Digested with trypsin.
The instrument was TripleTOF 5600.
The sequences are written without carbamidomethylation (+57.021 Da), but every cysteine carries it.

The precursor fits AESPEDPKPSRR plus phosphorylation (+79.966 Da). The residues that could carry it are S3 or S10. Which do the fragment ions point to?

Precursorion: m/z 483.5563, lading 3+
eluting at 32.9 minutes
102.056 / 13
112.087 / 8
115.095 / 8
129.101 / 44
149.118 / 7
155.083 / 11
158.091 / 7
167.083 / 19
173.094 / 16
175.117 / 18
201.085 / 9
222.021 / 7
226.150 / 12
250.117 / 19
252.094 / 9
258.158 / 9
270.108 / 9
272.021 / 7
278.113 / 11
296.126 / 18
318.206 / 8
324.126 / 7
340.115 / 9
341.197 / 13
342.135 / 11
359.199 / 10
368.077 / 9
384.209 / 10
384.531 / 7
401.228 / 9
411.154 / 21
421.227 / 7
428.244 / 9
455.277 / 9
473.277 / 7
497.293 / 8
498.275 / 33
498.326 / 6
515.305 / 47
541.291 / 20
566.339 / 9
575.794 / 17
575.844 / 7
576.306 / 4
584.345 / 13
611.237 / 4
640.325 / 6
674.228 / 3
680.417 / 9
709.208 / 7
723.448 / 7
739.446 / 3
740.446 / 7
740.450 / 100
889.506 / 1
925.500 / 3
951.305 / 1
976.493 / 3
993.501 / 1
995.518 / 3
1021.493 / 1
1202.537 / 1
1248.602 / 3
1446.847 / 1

Fits S3, not S10: y4 at 515.305, y9++ at 541.291 and y6 at 740.450. AES[+79.9663]PEDPKPSRR, with S3 as the site.

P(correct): 0.99
Annotated peaks: 740.450: y6 | 515.305: y4 | 498.275: y4-NH3 | 541.291: y9++ | 175.117: y1 | 575.794: y10-H3PO4++ | 173.094: a2 | 102.056: immonium E | 201.085: b2 | 428.244: y7++ | 258.158: y4++ | 401.228: y3-NH3 | 270.108: b3-H3PO4 | 566.339: internal PKPSR | 112.087: immonium R-NH3 | 497.293: y4-H2O | 158.091: y1-NH3 | 709.208: b6 | 640.325: y11-H3PO4++ | 611.237: b6-H3PO4